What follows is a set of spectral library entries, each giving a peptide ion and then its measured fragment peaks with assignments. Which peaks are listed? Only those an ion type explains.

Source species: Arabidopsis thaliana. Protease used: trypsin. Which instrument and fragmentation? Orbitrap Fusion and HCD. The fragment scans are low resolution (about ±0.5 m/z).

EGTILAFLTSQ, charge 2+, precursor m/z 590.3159
* pic 216.10 / 15 y2-H2O
* pic 234.12 / 100 y2
* pic 270.09 / 19 b3-H2O
* pic 288.13 / 18 b3
* pic 317.21 / 9 y3-H2O
* pic 335.17 / 29 y3
* pic 373.23 / 8 a4
* pic 383.26 / 30 b4-H2O
* pic 401.24 / 10 b4
* pic 448.33 / 19 y4
* pic 486.35 / 8 a5
* pic 496.39 / 21 b5-H2O
* pic 567.35 / 25 b6-H2O
* pic 568.31 / 11 b6-H2O+i
* pic 577.30 / 8 y5-H2O
* pic 585.49 / 11 b6
* pic 595.35 / 10 y5
* pic 714.50 / 16 b7-H2O
* pic 715.38 / 8 b7-H2O+i
Posterior probability: 99%

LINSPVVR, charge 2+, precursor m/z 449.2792
* pic 227.18 / 9 b2
* pic 274.28 / 1 y2
* pic 341.27 / 2 b3
* pic 453.34 / 5 y4-NH3
* pic 454.20 / 2 y4-NH3+i
* pic 470.39 / 18 y4
* pic 471.53 / 4 y4+i
* pic 557.48 / 18 y5
* pic 558.49 / 5 y5+i
* pic 653.50 / 5 y6-H2O
* pic 654.51 / 12 y6-NH3
* pic 655.50 / 4 y6-NH3+i
* pic 671.50 / 100 y6
* pic 672.59 / 42 y6+i
* pic 767.64 / 3 y7-NH3
* pic 784.68 / 10 y7
* pic 785.68 / 4 y7+i
Posterior probability: 99%

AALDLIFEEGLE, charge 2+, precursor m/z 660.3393
* pic 256.11 / 19 b3
* pic 261.16 / 32 y2
* pic 300.21 / 45 y3-H2O
* pic 318.15 / 25 y3
* pic 371.24 / 65 b4
* pic 447.25 / 27 y4
* pic 456.35 / 31 a5
* pic 466.33 / 16 b5-H2O
* pic 484.38 / 100 b5
* pic 576.43 / 34 y5
* pic 597.37 / 42 b6
* pic 723.37 / 20 y6
Posterior probability: 99%